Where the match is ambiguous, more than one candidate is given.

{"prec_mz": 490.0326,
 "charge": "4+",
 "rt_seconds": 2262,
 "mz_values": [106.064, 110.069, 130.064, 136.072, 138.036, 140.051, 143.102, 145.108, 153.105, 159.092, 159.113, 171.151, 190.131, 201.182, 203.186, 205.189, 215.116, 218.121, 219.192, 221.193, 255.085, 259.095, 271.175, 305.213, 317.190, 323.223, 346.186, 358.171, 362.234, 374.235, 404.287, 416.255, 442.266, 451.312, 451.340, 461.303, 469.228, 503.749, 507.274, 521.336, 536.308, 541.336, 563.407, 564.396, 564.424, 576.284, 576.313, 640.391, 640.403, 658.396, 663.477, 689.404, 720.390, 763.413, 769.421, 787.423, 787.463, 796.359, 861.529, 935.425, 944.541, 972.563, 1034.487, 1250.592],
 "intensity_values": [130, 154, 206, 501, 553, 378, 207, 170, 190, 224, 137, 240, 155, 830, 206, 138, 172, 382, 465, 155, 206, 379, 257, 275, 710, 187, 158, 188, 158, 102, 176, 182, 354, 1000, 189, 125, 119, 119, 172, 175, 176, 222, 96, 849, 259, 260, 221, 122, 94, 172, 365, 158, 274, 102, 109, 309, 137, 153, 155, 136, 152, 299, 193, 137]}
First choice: (+304.21)-HVVFGQVVEGLDVVR, highly likely
Mods: an iTRAQ 8-plex tag on the N-terminus
Molecular formula: C82[13C]7H145N24[15N]O24
Error: -4.4 ppm
Bonds covered: 8 of 14
Neutral mass: 1956.101 Da
Peak identities: 110.069 -> H immonium | 271.175 -> b2++ | 305.213 -> intact tag | 442.266 -> b1 | 536.308 -> b7++ | 541.336 -> b2 | 640.403 -> b3 | 658.396 -> y6 | 769.421 -> y7-H2O | 787.423 -> y7 | 787.463 -> b4 | 972.563 -> b6

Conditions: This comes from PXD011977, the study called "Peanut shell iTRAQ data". organism=Arachis hypogaea. Sample conditions: run type: fraction series; material: shell; extract: high-pH reversed-phase peptide fraction; itraq channels: mixed treatment conditions. The digestion used trypsin. Recorded on TripleTOF 5600.